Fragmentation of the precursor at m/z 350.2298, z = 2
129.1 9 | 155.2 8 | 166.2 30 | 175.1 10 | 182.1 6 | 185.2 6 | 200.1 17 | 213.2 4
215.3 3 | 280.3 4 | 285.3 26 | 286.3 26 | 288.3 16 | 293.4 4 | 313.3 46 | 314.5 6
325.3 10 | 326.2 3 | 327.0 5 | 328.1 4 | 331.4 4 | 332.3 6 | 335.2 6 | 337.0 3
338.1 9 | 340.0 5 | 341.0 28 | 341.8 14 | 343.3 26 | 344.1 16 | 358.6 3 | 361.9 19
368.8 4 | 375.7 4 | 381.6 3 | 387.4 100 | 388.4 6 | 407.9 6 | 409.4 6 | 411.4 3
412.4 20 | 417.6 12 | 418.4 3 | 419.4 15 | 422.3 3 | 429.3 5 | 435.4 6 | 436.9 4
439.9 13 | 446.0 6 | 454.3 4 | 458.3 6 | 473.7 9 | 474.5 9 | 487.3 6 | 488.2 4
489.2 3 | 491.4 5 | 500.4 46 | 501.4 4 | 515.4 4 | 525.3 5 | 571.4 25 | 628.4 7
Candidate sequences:
1. AGAIVLR, 99%
Formula: C31H58N10O8 | Mass error: +1.6 ppm | Explained intensity: 46% | Bond coverage: 6 of 6 | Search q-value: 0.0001 | Precursor neutral mass: 698.445 Da
Matched peaks: b2 129.1 | y1 175.1 | b3-18 182.1 | b3 200.1 | a4 285.3 | y2 288.3 | b4 313.3 | y3 387.4 | y3 M+1 388.4 | b5 412.4 | y4 500.4 | y4 M+1 501.4 | b6 525.3 | y5 571.4 | y6 628.4

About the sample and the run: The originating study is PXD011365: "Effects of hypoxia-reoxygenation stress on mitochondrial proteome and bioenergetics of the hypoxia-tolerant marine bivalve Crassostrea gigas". Biological source: Magallana gigas. Conditions of this sample: material: gill mitochondria; extract: phosphoprotein-enriched mitochondrial proteins. Proteins were cut into peptides with trypsin. Expect fragment mass errors of up to 0.5 m/z.